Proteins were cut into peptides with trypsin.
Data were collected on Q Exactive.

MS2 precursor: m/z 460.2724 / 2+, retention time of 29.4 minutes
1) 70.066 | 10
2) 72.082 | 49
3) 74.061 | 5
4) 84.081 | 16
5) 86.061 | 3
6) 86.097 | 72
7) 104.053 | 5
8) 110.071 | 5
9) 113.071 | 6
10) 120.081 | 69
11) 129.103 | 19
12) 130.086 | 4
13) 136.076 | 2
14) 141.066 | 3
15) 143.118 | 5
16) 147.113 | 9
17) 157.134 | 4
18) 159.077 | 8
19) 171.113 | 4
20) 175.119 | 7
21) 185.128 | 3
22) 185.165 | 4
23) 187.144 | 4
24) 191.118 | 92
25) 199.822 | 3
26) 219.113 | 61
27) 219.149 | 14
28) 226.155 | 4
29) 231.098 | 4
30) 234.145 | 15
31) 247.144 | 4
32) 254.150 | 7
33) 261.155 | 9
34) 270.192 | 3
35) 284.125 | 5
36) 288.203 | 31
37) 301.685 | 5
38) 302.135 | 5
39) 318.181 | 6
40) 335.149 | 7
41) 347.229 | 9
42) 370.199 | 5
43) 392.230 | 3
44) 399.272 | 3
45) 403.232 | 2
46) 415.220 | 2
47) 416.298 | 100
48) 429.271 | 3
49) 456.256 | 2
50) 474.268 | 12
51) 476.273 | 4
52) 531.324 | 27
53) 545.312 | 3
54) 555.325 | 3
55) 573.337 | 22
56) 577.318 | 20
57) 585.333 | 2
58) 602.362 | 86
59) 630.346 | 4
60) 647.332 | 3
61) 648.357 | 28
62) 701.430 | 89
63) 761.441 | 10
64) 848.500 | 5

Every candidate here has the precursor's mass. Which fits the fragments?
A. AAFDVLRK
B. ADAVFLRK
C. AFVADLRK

C

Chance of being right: 0.99
Annotation: Imm-V at 72.082; Imm-K-NH3 at 84.081; Imm-L/I at 86.097; Imm-F at 120.081; y1-H2O at 129.103; y1-NH3 at 130.086; int(VA-CO) at 143.118; y1 at 147.113; int(VA) at 171.113; a2 at 191.118; b2 at 219.113; int(FV-CO) at 219.149; int(FV) at 247.144; int(LR) at 270.192; y5++ at 301.685; b3 at 318.181; y3-NH3 at 399.272; y3 at 416.298; int(ADLR) at 456.256; y4 at 531.324; y5-NH3 at 585.333; y5 at 602.362; y6 at 701.430; y7 at 848.500
Probably co-isolated: GTLATEISK (2+), giving b2 at 159.077; y2 at 234.145; y3 at 347.229; y4 at 476.273; y5 at 577.318; y6 at 648.357; y7 at 761.441